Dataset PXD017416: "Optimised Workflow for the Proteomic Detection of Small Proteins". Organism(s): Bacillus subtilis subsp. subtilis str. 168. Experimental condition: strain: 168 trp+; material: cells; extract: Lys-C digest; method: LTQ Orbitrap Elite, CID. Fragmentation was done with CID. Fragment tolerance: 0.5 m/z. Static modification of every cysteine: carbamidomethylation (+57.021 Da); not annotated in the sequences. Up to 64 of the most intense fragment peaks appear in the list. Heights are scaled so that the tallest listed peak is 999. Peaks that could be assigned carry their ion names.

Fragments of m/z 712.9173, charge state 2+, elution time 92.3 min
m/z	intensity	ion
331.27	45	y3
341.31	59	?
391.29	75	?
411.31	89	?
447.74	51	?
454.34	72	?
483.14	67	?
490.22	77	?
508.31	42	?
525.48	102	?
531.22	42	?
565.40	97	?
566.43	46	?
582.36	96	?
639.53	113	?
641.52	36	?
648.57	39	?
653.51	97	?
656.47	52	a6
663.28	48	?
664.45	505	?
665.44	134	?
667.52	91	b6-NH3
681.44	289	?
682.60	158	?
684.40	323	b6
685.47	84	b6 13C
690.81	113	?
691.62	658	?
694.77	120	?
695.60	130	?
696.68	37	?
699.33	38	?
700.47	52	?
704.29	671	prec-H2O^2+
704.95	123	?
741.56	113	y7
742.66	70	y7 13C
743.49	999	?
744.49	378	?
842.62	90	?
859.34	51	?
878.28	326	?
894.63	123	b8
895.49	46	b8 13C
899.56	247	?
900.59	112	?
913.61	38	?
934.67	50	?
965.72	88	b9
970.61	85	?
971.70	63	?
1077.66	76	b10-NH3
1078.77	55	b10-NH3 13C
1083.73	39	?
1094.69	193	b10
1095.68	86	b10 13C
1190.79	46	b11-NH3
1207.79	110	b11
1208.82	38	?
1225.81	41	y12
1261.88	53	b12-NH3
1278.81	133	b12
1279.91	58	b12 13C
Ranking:
#1 [+43.0058]-RVSANLPLAELAK	45%
#2 anything else	55%
Precursor neutral mass: 1423.820 Da